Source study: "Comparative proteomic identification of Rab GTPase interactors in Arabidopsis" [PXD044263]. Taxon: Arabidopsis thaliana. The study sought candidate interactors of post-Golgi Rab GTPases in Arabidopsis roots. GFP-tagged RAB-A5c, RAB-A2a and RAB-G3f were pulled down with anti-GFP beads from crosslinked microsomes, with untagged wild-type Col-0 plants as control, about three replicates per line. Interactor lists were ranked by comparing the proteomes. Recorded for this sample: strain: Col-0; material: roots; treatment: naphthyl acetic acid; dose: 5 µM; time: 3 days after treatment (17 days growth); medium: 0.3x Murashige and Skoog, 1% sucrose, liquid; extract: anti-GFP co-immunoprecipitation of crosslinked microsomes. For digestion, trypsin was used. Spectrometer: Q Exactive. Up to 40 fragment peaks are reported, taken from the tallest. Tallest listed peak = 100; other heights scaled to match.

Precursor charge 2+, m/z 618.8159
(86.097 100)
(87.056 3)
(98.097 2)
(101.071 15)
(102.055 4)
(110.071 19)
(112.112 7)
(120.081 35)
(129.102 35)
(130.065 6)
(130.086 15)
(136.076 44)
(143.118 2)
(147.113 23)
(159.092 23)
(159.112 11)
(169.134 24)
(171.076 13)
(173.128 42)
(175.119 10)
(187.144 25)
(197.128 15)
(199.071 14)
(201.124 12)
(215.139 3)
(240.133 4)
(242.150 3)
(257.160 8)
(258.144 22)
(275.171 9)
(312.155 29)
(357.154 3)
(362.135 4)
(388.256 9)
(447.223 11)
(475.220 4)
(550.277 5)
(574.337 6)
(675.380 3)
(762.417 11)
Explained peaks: 86.097 = Imm-L/I, 101.071 = Imm-Q, 112.112 = a1, 129.102 = y1-H2O, 130.086 = y1-NH3, 136.076 = Imm-Y, 147.113 = y1, 159.092 = Imm-W, 169.134 = a2, 197.128 = b2, 242.150 = int(LQ), 257.160 = y2-H2O, 258.144 = y2-NH3, 275.171 = y2, 312.155 = b3, 388.256 = y3, 447.223 = a4, 475.220 = b4, 574.337 = y4, 675.380 = y5, 762.417 = y6
Suggested sequence: [Delta:H(2)C(2)]-LGDYSTWLQK, probability 0.90
Modifications: an acetaldehyde adduct on the N-terminus | Monoisotopic mass: 1235.6186 Da | Precursor error: -1.1 ppm | Intensity explained: 66%